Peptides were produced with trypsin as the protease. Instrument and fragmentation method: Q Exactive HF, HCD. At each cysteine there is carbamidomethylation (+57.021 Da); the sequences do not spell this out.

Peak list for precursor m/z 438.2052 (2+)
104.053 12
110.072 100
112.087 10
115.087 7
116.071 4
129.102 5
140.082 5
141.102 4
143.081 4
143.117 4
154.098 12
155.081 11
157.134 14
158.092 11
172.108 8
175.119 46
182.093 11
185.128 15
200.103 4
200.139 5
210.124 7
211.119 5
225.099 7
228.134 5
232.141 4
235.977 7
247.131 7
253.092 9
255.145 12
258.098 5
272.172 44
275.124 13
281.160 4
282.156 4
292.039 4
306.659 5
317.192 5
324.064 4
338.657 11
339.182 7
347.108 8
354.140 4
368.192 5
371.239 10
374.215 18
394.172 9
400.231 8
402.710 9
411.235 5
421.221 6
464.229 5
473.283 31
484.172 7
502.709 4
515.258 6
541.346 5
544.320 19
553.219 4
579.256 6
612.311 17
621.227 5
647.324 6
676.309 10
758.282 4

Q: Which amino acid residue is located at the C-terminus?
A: Arginine, i.e. R.

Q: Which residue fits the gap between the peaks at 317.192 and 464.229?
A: The interval measures 147.037 and matches methionine (M) with oxidation, residue mass 147.035.

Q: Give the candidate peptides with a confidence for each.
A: QAPDM(ox)AAR
Posterior probability: 99%

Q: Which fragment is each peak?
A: y1 (175.12); y3 (317.19); y4 (464.23); y5 (579.26); y6 (676.31); y6^2+ (338.66); b2 (200.10); y1-NH3 (158.09); y4-CH4SO (400.23); y5-CH4SO (515.26); y6-CH4SO (612.31); y6-CH4SO^2+ (306.66); b2-H2O (182.09); b4-H2O (394.17); a2 (172.11); immonium M (104.05); immonium R-NH3 (112.09)

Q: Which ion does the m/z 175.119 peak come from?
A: m/z 175.119 corresponds to y1, i.e. the last residue (R), charge 1+.

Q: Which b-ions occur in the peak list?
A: b2.

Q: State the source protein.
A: Probable receptor-like protein kinase At2g47060 (At2g47060, O80719), residues 227 to 234 (other genes whose proteins hold it: 10).